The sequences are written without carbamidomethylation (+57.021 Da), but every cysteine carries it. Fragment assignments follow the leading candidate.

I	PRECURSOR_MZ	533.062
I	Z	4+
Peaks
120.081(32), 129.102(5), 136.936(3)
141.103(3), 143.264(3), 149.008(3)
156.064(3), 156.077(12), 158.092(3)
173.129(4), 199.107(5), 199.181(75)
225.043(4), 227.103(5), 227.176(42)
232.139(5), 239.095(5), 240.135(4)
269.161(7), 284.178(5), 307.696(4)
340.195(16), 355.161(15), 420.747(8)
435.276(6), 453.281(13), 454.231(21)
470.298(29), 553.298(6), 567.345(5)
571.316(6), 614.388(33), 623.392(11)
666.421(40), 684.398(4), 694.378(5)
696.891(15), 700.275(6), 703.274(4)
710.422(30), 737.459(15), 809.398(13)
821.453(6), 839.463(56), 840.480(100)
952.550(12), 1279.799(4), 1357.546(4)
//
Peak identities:
  129.10 y1-H2O
  240.14 internal APA
  284.18 b5++
  307.70 y5++
  355.16 internal PAAD
  420.75 y7++
  453.28 b9++
  454.23 internal PAADV
  470.30 b4
  553.30 internal PAADVV
  567.35 b5
  614.39 y5
  666.42 b6
  694.38 internal PEPELK
  696.89 y13++
  737.46 b7
  821.45 y16-H2O++
  840.48 y7
Leading candidate: KIDLPVAPAADVVPEPELKK 90%
Elemental formula: C98H165N23O29 | Monoisotopic mass: 2128.2144 Da | Share of listed intensity explained: 46% | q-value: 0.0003 | Source protein: Neurofilament heavy polypeptide-like (LOC113499990, A0A7E5W7G3) | Location: 182-201 | Species: Trichoplusia ni | Measured neutral mass: 2128.219 Da

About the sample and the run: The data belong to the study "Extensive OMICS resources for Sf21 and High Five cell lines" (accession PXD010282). The study's record names Spodoptera frugiperda and Trichoplusia ni. Sample details: strain: High Five; material: cells; extract: tryptic peptides, high pH reversed-phase prefractionated; method: MaxQuant Andromeda peak list, HCD FTMS. Digestion of the proteins employed trypsin. The software merged each recognised isotope cluster into one peak at charge 1.